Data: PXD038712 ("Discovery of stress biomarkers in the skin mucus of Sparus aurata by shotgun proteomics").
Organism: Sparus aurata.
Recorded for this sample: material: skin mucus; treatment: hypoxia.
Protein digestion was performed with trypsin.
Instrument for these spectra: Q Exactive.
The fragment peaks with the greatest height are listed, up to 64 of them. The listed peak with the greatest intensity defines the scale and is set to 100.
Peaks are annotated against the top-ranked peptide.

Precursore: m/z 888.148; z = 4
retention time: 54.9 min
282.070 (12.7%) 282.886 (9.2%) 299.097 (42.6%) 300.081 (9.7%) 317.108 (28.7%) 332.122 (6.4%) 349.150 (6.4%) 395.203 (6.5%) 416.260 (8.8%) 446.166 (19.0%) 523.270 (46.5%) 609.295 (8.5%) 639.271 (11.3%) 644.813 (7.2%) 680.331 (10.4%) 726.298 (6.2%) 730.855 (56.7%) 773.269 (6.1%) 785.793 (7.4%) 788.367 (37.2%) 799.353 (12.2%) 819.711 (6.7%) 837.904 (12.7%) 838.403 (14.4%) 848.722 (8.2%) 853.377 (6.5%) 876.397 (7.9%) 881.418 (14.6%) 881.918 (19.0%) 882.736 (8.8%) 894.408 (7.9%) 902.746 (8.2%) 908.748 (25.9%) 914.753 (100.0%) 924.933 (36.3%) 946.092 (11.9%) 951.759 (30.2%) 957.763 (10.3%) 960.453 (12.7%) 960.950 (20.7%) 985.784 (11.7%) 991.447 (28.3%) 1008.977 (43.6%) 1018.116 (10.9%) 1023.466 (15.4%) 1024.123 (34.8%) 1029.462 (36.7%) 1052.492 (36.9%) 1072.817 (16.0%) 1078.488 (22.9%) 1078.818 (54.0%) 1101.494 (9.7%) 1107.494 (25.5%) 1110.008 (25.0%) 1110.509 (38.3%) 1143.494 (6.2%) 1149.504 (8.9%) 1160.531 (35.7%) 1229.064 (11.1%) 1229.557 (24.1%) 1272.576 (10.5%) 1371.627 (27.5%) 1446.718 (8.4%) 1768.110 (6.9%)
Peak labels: y_3+ at 416.260; y_8++ at 523.270; y_10++ at 609.295; y_11++ at 644.813; y_12++ at 680.331; y_13++ at 730.855; y_14++ at 788.367; y_15++ at 837.904; y_16++ at 881.418; y_17++ at 924.933; y_18++ at 960.453; y_19++ at 1008.977; y_20++ at 1052.492; y_21++ at 1110.008; y_22++ at 1160.531; y_23++ at 1229.064; y_23+++ at 819.711; y_24++ at 1272.576; y_24+++ at 848.722; y_26++ at 1371.627; y_26+++ at 914.753; y_27+++ at 957.763; y_28+++ at 991.447; y_29+++ at 1029.462; y_30+++ at 1078.488; y_31+++ at 1107.494; b_3+ at 317.108; y_21-NH3++ at 1101.494; b_3-H2O+ at 299.097; b_3-NH3+ at 300.081; b_4-H2O+ at 446.166; int(SFN) at 349.150; int(PTSHTD) at 639.271; y_15++ M+1 at 838.403; y_16++ M+1 at 881.918; y_18++ M+1 at 960.950; y_30+++ M+1 at 1078.818; y_21++ M+1 at 1110.509; y_23++ M+1 at 1229.557
Best candidate: NDSFNTEPTSHTDSPASSVDTAAGDNRETEIQR
How sure: 0.99
Calculated monoisotopic mass: 3548.5524 Da
Matched intensity: 77%
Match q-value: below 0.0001
Protein: Rho GTPase activating protein 45 (ARHGAP45, A0A671U2R3)
Residues: 665-697
Order not shown by the fragments: N1-D2, P8-T9, G24-D25, N26-E30, I31-R33